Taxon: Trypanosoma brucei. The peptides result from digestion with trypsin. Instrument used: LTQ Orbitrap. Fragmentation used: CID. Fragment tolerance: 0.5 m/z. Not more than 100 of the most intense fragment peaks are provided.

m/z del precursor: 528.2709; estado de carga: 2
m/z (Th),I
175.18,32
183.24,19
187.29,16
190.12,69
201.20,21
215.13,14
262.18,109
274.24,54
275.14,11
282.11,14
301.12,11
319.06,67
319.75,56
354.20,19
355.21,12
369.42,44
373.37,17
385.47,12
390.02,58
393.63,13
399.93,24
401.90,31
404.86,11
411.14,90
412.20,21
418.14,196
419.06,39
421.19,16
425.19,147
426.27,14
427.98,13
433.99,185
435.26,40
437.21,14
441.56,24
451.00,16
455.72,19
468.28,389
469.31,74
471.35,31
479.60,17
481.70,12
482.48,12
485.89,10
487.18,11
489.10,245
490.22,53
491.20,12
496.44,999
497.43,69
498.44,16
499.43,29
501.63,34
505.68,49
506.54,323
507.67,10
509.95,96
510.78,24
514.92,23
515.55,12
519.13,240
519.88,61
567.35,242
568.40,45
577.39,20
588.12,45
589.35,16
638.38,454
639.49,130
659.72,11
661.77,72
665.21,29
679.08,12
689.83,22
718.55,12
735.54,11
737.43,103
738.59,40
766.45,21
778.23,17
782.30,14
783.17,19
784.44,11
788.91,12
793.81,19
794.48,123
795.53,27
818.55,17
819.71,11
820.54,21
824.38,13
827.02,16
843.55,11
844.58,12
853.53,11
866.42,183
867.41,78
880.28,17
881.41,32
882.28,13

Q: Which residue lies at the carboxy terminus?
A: Arginine (R)

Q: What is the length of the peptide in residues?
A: It has 9 residues.

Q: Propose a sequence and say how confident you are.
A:
  (ac)-M(ox)EVAVGHVR: almost certain, 99%

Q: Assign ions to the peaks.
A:
175.18 → y1
190.12 → b1
274.24 → y2
319.06 → b2
319.75 → y6 2+
411.14 → y3
412.20 → y3 isotope
418.14 → b3
419.06 → b3 isotope
433.99 → y8 2+
468.28 → y4
469.31 → y4 isotope
489.10 → b4
490.22 → b4 isotope
519.13 → precursor-H2O 2+
567.35 → y5
568.40 → y5 isotope
638.38 → y6
639.49 → y6 isotope
737.43 → y7
738.59 → y7 isotope
866.42 → y8
867.41 → y8 isotope
881.41 → b8
882.28 → b8 isotope

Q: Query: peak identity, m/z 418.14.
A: The ion b3 accounts for m/z 418.14: the first 3 residues (MEV), charge 1+.

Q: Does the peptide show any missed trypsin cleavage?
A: No site was missed.

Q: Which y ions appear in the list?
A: y1, y2, y3, y4, y5, y6, y7 and y8.

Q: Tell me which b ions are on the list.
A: b1, b2, b3, b4 and b8.